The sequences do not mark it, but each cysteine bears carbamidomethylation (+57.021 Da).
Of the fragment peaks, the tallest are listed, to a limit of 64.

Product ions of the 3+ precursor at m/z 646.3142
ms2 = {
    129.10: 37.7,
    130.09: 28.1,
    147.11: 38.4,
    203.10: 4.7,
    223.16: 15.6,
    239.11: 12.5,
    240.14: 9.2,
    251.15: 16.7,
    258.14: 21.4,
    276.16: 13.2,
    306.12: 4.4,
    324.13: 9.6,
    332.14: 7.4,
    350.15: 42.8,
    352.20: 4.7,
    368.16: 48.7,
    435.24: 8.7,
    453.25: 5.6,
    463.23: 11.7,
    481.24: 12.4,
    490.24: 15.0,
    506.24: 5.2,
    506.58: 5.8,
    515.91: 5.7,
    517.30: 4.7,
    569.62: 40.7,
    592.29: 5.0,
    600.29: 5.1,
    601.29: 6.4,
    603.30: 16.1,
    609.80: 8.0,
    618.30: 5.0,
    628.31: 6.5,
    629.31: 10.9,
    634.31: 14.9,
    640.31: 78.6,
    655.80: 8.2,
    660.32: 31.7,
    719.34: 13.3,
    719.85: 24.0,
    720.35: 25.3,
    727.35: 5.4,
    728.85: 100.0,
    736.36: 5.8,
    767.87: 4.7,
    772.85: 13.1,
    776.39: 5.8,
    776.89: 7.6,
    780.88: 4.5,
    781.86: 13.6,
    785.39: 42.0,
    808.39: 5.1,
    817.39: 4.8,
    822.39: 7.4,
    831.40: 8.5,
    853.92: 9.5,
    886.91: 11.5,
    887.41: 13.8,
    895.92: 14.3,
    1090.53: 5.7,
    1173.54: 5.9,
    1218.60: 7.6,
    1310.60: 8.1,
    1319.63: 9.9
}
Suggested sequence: ETHIHTQSQRPSCVEK
ID confidence: confident, 99%
Mods: only the fixed ones
Elemental formula: C79H129N27O28S
Error: -0.7 ppm
Bonds covered: 11 of 15
Source protein: C3/C5 convertase (si:ch1073-280e3.1, A0A8C4IF69)
Protein positions: 686-701
Neutral mass: 1935.921 Da
Residues the ladder does not order: S8-R10, P11-C13
Peak assignments:
y(1)+	147.11
y(2)+	276.16
y(9)+	1090.53
y(11)+	1319.63
y(11)++	660.32
y(12)++	728.85
y(13)++	785.39
y(14)++	853.92
y(14)+++	569.62
y(15)+++	603.30
b(3)+	368.16
b(4)+	481.24
b(5)+	618.30
b(6)+	719.34
b(10)+	1218.60
b(10)++	609.80
b(13)++	781.86
b(14)++	831.40
b(15)++	895.92
y(1)-H2O+	129.10
y(1)-NH3+	130.09
y(2)-H2O+	258.14
y(12)-H2O++	719.85
y(12)-NH3++	720.35
y(13)-H2O++	776.39
y(13)-NH3++	776.89
b(3)-H2O+	350.15
b(4)-H2O+	463.23
b(5)-H2O+	600.29
b(10)-NH3++	601.29
b(13)-H2O++	772.85
b(14)-H2O++	822.39
b(15)-H2O++	886.91
b(15)-NH3++	887.41
a(2)+	203.10
a(4)+	453.25
p-H2O+++	640.31
int HI-CO	223.16
int TH	239.11
int HI	251.15
int THI	352.20

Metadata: The origin of the sample is Dicentrarchus labrax. Sample conditions: material: blood serum. Protease: trypsin. MS instrument: Orbitrap Exploris 480.